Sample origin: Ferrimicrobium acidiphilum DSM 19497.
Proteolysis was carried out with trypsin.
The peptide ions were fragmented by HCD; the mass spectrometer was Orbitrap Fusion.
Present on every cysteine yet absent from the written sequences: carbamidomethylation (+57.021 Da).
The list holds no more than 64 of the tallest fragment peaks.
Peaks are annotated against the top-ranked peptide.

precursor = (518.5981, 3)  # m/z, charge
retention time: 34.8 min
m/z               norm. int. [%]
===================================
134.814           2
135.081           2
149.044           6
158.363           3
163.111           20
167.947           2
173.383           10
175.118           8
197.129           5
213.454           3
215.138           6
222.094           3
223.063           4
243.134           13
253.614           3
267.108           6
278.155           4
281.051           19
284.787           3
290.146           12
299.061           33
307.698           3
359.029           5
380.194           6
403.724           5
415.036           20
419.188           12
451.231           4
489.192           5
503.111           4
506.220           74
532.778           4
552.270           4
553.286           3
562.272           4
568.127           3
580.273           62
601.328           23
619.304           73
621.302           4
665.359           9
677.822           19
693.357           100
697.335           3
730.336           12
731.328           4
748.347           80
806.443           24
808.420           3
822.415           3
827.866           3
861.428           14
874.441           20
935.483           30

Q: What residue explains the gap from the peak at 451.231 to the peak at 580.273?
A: The observed gap, 129.042, agrees with the residue mass of glutamate (E), 129.043.

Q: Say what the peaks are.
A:
- 175.12: y1 +R
- 290.15: y2 +D
- 419.19: y3 +E
- 506.22: y4 +S
- 253.61: y4++
- 619.30: y5 +I
- 748.35: y6 +E
- 861.43: y7 +L
- 267.11: b2 +HQ[Deamidated]
- 380.19: b3 +L
- 451.23: b4 +A
- 580.27: b5 +E
- 693.36: b6 +I
- 806.44: b7 +L
- 403.72: b7++
- 935.48: b8 +E
- 489.19: y4-NH3
- 730.34: y6-H2O
- 665.36: a6
- 215.14: internal Q[Deamidated]L-CO
- 243.13: internal Q[Deamidated]L

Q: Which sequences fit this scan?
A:
- HQ[Deamidated]LAEILEISEDR (confident, 98%)

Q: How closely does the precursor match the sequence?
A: The mass error is -0.5 ppm, as the calculated m/z is 518.5984.

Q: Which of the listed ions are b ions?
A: b2, b3, b4, b5, b6, b7 and b8.